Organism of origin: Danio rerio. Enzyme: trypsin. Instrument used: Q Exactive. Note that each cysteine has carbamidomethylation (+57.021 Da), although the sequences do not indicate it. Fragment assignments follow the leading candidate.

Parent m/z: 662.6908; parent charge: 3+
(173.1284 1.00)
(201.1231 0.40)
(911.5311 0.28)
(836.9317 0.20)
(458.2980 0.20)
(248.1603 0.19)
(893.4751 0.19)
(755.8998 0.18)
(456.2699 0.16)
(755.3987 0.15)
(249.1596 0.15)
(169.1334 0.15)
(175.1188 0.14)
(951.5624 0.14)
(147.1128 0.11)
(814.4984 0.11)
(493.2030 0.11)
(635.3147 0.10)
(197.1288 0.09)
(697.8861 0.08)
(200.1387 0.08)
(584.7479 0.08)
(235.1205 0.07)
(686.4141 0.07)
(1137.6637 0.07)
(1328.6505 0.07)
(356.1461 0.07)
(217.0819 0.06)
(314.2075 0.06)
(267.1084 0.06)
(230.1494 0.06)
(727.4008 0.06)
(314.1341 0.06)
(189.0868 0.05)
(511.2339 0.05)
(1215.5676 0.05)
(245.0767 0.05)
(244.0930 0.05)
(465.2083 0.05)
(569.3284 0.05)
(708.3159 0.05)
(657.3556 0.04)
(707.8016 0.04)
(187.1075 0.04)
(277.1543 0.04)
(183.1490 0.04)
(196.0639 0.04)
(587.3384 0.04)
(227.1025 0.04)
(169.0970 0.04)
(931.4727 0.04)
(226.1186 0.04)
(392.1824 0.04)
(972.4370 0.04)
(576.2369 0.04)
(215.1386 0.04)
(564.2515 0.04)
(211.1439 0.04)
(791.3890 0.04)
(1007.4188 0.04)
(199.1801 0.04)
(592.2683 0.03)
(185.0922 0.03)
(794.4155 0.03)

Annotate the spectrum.
y1 +K 147.11
y2 +T 248.16
y4 +PI 458.30
y5 +E 587.34
y6 +V 686.41
y7 +K 814.50
y8 +H 951.56
y10 +SV 1137.66
y12^2 +EQ 697.89
y13^2 +D 755.40
y14^2 +Y 836.93
y15^2 +L 893.48
b2 +SI 201.12
b3 +L 314.21
y2-18 230.15
a2 173.13
int. SV-18 169.10
int. PI-28 183.15
int. SV 187.11
int. IT-18 197.13
int. PI 211.14
int. IT 215.14
int. DE-28 217.08
int. EP 227.10
int. DE 245.08
int. LY-28 249.16
int. LY 277.15
int. LYD 392.18
y13^2 13C 755.90

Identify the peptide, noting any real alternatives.
SILYDEQSVHKVEPITK, 99%

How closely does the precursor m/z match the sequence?
Calc. m/z 662.6896, error +1.8 ppm.

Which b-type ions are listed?
b2 and b3.

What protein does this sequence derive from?
Proteasome subunit alpha type (psma2b, B3DG31), residues 54 to 70 (not unique: other genes encoding it, 1).